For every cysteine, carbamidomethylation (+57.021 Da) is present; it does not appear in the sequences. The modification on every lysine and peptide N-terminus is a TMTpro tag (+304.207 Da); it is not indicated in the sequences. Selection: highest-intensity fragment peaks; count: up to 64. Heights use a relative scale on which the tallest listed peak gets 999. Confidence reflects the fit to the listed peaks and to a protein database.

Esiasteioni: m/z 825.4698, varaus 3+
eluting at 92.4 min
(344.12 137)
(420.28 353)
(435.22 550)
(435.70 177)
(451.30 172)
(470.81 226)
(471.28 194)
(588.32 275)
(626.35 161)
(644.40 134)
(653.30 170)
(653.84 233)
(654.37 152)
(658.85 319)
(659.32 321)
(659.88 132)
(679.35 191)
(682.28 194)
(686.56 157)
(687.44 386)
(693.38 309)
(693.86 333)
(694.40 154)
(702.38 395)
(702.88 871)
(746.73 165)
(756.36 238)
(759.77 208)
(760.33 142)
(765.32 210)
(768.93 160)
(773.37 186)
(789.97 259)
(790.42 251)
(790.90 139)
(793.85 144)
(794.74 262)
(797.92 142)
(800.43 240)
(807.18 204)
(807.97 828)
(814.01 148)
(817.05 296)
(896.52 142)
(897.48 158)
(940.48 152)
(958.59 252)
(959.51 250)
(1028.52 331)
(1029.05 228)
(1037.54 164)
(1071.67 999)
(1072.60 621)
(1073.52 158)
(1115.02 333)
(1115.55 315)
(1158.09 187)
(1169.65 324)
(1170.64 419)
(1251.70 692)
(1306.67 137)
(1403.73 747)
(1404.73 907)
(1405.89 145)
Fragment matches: 896.52 [y8], 1169.65 [y11 +GES], 1306.67 [y12 +H], 1403.73 [y13 +P], 702.88 [y13²⁺], 794.74 [y15²⁺ +AL], 420.28 [b1 +D], 588.32 [b3 +PA], 687.44 [b4 +V], 800.43 [b5 +L], 958.59 [b7 +SA], 1071.67 [b8 +L], 682.28 [b11²⁺ +PHG], 746.73 [b12²⁺ +E], 789.97 [b13²⁺ +S], 1037.54 [b18²⁺], 940.48 [b7-H2O], 644.40 [b10-H2O²⁺], 653.84 [y12²⁺ or b10²⁺], 1028.52 [y20²⁺ or b18-H2O²⁺], 1072.60 [b8 isotope]
Ranking:
- DPAVLSALPHGESPAIVDLIR (confident)
Modified residues: only the fixed ones
Theoretical neutral mass: 2473.3865 Da
Precursor mass error: +0.4 ppm
Cleavages seen: 13 of 20
From protein: GDP-mannose 6-dehydrogenase (KY5_0166c, A0A291Q116)
Protein positions: 403-423
Taxon: Streptomyces formicae
Observed mass: 2473.388 Da

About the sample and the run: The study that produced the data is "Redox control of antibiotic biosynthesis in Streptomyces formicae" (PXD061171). Organism: Streptomyces formicae. Experimental condition: material: whole-cell biomass; medium: SFM agar; time: 5 days growth. Proteins were cut into peptides with trypsin. The measurements used Orbitrap Eclipse as the mass spectrometer and CID for fragmentation. Expect fragment mass errors of up to 0.5 m/z.